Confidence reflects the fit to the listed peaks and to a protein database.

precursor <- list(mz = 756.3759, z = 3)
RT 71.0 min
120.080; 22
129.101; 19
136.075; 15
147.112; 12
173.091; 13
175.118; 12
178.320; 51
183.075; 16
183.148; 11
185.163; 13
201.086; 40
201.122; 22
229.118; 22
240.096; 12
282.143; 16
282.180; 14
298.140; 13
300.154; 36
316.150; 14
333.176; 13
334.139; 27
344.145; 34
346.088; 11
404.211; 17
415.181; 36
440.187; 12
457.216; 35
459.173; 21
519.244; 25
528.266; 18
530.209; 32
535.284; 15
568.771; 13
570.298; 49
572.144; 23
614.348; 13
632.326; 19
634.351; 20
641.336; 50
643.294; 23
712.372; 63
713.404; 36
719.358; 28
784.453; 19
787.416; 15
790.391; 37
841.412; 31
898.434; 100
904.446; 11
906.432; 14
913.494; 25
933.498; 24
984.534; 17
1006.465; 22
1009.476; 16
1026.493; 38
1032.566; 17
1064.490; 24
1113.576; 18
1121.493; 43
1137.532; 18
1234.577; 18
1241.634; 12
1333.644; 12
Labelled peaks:
y1	175.12
internal-VAE-18	282.14
internal-VAE	300.15
y4-17	440.19
y4	457.22
y11-18(2+)	568.77
y5	570.30
b6	614.35
y6	641.34
y7	712.37
b8	784.45
y8	841.41
y9	898.43
b9	913.49
b10	984.53
y10	1026.49
b11	1113.58
y11-17	1137.53
b12	1241.63
Possible peptides: {"TKLEAAVAEAEQQGEAALND(-18.01)AR": 0.85}
Precursor error: -5.8 ppm
Intensity explained: 38%
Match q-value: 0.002

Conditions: Taxon: Methanococcus maripaludis. Strep-tagged bait proteins purified on Strep-Tactin resin; bait-containing fractions combined and processed (some as gel bands); LC-MS/MS on Orbitrap Fusion Lumos. Sample conditions: material: Strep-Tactin affinity-purified protein complexes. The protease here was trypsin. Spectra were acquired on Orbitrap Fusion Lumos.